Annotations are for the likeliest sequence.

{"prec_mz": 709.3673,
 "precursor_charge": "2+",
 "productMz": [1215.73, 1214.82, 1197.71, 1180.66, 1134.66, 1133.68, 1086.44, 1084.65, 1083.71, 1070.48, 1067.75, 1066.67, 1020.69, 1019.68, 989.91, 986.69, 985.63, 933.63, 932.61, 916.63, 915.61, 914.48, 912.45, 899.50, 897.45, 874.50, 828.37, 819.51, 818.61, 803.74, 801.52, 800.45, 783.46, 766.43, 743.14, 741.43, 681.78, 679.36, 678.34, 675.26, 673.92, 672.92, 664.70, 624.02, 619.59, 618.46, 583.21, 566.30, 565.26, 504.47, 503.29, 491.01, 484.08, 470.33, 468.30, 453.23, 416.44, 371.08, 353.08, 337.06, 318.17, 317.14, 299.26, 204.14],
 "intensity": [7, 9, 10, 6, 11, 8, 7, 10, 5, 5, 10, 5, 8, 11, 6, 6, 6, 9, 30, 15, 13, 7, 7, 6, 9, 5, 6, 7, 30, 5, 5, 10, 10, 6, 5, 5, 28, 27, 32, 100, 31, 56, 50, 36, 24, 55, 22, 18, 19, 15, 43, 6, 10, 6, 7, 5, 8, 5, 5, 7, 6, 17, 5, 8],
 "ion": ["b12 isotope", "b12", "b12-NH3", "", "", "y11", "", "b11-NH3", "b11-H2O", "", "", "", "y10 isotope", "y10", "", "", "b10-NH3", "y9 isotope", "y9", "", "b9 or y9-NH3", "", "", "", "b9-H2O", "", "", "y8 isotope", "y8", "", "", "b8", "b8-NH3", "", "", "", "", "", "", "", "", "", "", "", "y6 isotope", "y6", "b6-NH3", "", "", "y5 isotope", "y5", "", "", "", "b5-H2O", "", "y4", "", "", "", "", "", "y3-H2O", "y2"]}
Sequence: IGNNSNISN[Deamidated]SVIGK
Assignment confidence: 0.95
Molecular formula: C58H100N18O23
Monoisotopic mass: 1416.7209 Da
Cleavages seen: 8 of 13
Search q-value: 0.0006
Observed mass: 1416.720 Da
Order not fixed by the main ion series: I1-N3, I7-S8, V11-I12, G13-K14

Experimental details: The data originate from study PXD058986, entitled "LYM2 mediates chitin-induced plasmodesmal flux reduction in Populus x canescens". In terms of species, the sample is from Populus tremula x Populus alba. Sample details: strain: INRA 717-1B4; material: leaf; extract: chitin bead affinity pull-down, SDS-PAGE gel slice in-gel tryptic digest. Proteins were subjected to digestion with trypsin. MS used: LTQ Orbitrap Velos. Fragment masses are of low resolution, good to about 0.5 m/z.